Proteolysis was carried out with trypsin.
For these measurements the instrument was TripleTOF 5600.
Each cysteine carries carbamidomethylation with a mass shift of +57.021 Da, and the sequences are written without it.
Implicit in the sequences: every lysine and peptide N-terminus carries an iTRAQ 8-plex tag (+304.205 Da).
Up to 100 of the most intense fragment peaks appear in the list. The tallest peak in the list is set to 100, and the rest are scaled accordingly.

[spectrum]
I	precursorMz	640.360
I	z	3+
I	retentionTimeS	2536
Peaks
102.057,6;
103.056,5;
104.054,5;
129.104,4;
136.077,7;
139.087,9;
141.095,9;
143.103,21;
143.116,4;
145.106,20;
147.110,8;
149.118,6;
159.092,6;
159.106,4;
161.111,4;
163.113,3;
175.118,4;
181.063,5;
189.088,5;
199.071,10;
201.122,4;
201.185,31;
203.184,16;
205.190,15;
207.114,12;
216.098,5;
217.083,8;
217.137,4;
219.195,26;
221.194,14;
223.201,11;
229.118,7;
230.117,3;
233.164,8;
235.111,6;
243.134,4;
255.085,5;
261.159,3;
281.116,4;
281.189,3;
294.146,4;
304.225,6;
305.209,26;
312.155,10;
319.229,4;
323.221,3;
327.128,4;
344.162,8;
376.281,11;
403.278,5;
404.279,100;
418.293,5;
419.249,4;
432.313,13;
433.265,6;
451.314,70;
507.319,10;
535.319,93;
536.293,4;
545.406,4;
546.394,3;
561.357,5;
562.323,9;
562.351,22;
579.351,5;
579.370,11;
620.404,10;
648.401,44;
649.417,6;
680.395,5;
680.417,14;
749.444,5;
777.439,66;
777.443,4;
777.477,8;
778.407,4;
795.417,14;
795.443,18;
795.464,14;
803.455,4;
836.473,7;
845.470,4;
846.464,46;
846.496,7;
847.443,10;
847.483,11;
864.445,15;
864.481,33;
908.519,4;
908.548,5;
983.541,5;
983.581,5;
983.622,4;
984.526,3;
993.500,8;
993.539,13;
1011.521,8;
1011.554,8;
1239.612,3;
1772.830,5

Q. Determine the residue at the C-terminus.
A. K = lysine.

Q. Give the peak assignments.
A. 404.279 b1+, 535.319 b2+, 451.314 y1+, 777.439 y4-H2O+, 846.464 b5-H2O+, 648.401 b3+, 864.481 b5+, 305.209 cleaved tag, 562.351 y2-NH3+, 795.443 y4+, 680.417 y3+, 993.539 b6-H2O+, 376.281 a1+, 579.370 y2+, 620.404 a3+, 507.319 a2+, 233.164 int(FI-CO), 1011.554 b6+, 229.118 int(ID), 983.541 a6+, 749.444 a4+, 908.548 y5+, 104.054 immonium M, 777.443 b4+, 243.134 int(LE), 778.407 y4-NH3+, 201.122 int(ID-CO), 261.159 int(FI)

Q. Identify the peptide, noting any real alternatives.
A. VMLESFIDTQK
Match confidence: confident